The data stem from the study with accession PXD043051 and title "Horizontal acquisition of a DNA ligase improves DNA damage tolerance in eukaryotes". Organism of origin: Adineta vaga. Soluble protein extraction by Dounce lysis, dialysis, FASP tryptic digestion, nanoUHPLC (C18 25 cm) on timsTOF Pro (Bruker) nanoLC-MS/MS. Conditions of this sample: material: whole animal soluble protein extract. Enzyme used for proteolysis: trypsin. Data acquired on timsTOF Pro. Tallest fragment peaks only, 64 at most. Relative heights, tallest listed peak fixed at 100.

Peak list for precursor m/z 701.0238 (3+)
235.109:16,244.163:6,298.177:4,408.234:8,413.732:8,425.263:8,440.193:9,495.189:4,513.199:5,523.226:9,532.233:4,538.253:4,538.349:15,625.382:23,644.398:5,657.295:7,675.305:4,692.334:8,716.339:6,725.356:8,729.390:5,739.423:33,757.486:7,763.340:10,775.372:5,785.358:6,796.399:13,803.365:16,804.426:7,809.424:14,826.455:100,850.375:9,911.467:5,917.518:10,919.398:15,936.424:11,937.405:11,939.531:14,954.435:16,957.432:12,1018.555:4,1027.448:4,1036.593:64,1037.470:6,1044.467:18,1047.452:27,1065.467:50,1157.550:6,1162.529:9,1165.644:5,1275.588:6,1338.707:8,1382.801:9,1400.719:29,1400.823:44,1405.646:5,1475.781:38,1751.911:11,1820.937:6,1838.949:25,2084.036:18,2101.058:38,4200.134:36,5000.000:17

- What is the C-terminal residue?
  Arginine (R)

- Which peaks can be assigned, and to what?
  {"y3 +HLR": 425.263, "y4 +I": 538.349, "y5 +S": 625.382, "y6 +N": 739.423, "y7 +S": 826.455, "y7++": 413.732, "y8 +L": 939.531, "y9 +P": 1036.593, "y12 +SSQ": 1338.707, "y13 +H": 1475.781, "b4": 513.199, "b6 +IH": 763.340, "b7 +S": 850.375, "b8 +S": 937.405, "b9 +Q": 1065.467, "b10 +P": 1162.529, "b11 +L": 1275.588, "y3-NH3": 408.234, "y7-NH3": 809.424, "y13-H2O++": 729.390, "b4-H2O": 495.189, "b8-H2O": 919.398, "b9-H2O": 1047.452, "a9": 1037.470, "precursor": 2101.058, "internal SF": 235.109, "internal PLS": 298.177, "internal HSSQ": 440.193}

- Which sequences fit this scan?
  DYSFIHSSQPLSNSIHLR
Confidence in the match: 0.99

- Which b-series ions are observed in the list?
  b4, b6, b7, b8, b9, b10 and b11.

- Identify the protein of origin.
  Uncharacterized protein (EDS130_LOCUS2234, A0A813PAX8, Adineta ricciae), residues 598 to 615; the same sequence is also encoded elsewhere (other genes: 10).

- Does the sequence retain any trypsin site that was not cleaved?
  It has none.